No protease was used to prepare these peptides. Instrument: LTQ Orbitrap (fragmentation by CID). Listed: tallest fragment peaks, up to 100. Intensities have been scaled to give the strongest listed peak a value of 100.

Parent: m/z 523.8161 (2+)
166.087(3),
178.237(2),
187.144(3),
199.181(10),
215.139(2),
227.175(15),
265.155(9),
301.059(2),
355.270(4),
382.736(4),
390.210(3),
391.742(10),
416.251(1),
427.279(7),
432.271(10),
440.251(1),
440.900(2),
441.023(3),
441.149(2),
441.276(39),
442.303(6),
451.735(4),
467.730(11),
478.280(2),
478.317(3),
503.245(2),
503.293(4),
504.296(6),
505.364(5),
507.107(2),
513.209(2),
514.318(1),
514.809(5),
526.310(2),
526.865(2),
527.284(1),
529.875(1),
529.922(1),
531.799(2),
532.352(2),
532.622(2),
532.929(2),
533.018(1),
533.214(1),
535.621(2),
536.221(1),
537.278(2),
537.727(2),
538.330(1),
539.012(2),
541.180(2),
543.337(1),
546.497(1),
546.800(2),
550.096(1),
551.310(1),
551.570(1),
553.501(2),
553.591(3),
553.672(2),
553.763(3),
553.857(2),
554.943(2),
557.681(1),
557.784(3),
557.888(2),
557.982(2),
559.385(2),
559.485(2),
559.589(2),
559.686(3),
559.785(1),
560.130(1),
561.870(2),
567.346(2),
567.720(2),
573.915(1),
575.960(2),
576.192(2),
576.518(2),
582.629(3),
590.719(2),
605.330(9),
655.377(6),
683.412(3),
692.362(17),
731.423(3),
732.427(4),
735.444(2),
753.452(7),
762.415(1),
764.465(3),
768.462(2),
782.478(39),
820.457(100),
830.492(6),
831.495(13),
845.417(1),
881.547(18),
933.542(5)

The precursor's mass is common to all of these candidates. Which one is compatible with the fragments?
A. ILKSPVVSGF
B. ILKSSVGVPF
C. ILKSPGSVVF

Answer C: ILKSPGSVVF. In terms of matched b and y ions, the counts are 10 for A, 10 for B and 14 for C.

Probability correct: 99%
Fragment matches: 166.087 -> y1 | 199.181 -> a2 | 227.175 -> b2 | 265.155 -> y2 | 355.270 -> b3 | 382.736 -> b8-H2O 2+ | 391.742 -> b8 2+ | 432.271 -> b9-H2O 2+ | 440.251 -> PGSVV internal | 441.276 -> b9 2+ | 442.303 -> b4 | 514.809 -> p-H2O 2+ | 605.330 -> y6 | 683.412 -> b7 | 692.362 -> y7 | 764.465 -> b8-H2O | 782.478 -> b8 | 820.457 -> y8 | 881.547 -> b9 | 933.542 -> y9